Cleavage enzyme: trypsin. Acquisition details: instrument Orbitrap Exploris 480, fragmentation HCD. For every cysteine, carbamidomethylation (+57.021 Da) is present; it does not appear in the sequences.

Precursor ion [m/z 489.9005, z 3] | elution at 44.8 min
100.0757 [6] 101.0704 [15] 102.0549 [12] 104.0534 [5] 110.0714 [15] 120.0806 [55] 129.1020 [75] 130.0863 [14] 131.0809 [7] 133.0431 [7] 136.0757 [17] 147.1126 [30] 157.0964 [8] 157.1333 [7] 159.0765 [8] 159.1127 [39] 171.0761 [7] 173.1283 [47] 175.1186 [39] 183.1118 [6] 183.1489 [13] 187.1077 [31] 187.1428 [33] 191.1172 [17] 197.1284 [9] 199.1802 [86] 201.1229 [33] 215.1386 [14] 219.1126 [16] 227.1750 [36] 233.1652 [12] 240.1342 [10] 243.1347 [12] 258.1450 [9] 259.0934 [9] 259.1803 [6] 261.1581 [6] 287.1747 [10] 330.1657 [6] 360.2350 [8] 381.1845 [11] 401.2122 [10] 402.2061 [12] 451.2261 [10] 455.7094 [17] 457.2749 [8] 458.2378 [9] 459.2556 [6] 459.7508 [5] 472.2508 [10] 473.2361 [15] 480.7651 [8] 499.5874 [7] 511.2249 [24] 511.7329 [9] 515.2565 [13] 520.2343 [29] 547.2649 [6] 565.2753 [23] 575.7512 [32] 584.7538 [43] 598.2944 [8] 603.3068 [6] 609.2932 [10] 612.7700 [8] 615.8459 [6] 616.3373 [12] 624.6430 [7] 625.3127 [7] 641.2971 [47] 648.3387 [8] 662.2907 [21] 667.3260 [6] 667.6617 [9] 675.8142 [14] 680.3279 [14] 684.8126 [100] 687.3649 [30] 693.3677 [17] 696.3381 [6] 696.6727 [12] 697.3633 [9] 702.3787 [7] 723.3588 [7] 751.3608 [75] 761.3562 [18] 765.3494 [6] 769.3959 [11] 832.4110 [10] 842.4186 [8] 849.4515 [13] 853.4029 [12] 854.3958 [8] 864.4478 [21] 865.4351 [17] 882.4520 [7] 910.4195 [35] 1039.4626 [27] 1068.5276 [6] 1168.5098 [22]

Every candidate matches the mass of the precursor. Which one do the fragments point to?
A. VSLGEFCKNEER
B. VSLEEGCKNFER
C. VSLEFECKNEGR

Answer B: VSLEEGCKNFER. Matches among the b and y ions: 6 for A, 14 for B and 8 for C.

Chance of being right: 0.99
Fragment assignments: imm. E 102.0549, imm. F 120.0806, imm. C(cam) 133.0431, a2 159.1127, y1 175.1186, b2 187.1077, internal-SLE 330.1657, y3 451.2261, y7^2 455.7094, y8-H2O^2 511.2249, y8^2 520.2343, y4-H2O 547.2649, y4 565.2753, y9-H2O^2 575.7512, y9^2 584.7538, y10^2 641.2971, y11-H2O^2 675.8142, y11^2 684.8126, y5 693.3677, y6 853.4029, y7 910.4195, y8 1039.4626, y9 1168.5098
Probable co-eluting peptide: FAVM(+15.99)NPER [z=2] - b2 219.1126, y3 401.2122, y4 515.2565, y5 662.2907, y6 761.3562